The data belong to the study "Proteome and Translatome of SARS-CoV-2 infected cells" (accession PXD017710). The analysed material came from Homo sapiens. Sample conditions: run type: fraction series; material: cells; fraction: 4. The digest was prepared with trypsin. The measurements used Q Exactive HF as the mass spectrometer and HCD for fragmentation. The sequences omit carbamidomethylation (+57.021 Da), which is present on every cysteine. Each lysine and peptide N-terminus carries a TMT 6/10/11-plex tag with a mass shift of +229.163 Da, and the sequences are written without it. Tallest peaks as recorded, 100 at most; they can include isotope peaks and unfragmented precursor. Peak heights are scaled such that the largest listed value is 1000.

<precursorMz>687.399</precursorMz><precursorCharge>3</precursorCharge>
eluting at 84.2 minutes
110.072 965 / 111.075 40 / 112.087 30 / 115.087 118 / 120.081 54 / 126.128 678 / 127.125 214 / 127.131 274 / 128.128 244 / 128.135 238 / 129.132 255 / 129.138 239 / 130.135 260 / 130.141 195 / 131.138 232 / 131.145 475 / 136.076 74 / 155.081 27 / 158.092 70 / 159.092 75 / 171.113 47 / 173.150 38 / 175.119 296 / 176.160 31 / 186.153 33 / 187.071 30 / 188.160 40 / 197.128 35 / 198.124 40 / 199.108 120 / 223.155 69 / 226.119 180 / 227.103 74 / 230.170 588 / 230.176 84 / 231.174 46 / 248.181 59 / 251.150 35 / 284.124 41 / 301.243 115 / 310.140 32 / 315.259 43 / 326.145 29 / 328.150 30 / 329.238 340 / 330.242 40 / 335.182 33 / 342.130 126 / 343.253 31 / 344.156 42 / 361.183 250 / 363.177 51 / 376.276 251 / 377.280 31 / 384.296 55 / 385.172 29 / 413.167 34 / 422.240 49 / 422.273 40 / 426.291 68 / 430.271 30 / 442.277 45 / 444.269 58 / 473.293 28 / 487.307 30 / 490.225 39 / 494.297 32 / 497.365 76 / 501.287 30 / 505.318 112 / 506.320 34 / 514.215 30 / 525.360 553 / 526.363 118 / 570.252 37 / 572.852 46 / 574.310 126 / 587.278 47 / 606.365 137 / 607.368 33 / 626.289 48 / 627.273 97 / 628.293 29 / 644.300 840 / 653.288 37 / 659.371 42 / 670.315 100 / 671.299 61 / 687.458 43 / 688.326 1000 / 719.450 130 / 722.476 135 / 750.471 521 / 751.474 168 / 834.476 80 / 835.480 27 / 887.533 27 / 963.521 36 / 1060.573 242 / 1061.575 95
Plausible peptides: {"VPVPQHLPEDLTEK": "firm"}
Modified residues: only the fixed ones
Formula: C88[13C]8H156N20[15N]2O27
Monoisotopic mass: 2059.1719 Da
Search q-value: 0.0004
From protein: Pogo transposable element with KRAB domain (POGK, Q9P215)
Protein's organism: Homo sapiens
Measured neutral mass: 2059.175 Da
Explained peaks:
110.072 imm. H
111.075 imm. H isotope
126.128 tag reporter
127.125 tag reporter
127.131 tag reporter
128.128 tag reporter
128.135 tag reporter
129.132 tag reporter
129.138 tag reporter
130.135 tag reporter
130.141 tag reporter
131.138 tag reporter
131.145 tag reporter
197.128 int. PV
198.124 int. PQ-28
199.108 int. PE-28
223.155 int. HL-28
226.119 int. PQ
227.103 int. PE
230.170 tag ion
231.174 tag ion isotope
251.150 int. HL
301.243 a1
329.238 b1
330.242 b1 isotope
342.130 int. PED
363.177 int. PQH
376.276 y1
377.280 y1 isotope
422.240 int. PVPQ
426.291 b2
444.269 b6^2
487.307 y2-18
497.365 a3
505.318 y2
506.320 y2 isotope
525.360 b3
526.363 b3 isotope
606.365 y3
607.368 y3 isotope
719.450 y4
722.476 a5
750.471 b5
751.474 b5 isotope
834.476 y5
835.480 y5 isotope
887.533 b6
963.521 y6
1060.573 y7
1061.575 y7 isotope